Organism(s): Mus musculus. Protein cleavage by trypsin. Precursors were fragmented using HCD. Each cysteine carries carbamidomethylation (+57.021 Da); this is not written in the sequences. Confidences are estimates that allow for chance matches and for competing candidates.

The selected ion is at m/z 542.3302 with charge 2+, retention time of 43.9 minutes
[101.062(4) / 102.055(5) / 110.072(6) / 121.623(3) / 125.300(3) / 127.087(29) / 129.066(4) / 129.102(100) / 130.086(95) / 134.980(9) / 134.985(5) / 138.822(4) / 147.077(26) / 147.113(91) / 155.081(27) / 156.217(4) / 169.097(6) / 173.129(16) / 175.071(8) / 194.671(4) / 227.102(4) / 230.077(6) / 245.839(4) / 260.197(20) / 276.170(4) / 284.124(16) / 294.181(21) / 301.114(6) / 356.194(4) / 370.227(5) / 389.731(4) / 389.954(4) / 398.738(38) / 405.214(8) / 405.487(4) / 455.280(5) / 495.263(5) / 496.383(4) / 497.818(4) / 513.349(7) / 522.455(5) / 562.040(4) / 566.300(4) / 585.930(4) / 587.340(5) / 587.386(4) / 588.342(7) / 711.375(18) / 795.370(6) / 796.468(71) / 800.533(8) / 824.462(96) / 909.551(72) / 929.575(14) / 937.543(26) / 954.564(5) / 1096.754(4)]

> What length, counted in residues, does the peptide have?
Number of residues: 10.

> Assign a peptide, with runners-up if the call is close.
GPEIRTGLIK, 99%

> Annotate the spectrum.
102.055,immonium E
127.087,a2
129.102,y1-H2O
130.086,y1-NH3
147.113,y1
155.081,b2
227.102,int. PE
260.197,y2
284.124,b3
356.194,b7++
711.375,b7
796.468,a8
800.533,y7
824.462,b8
909.551,a9
929.575,y8
937.543,b9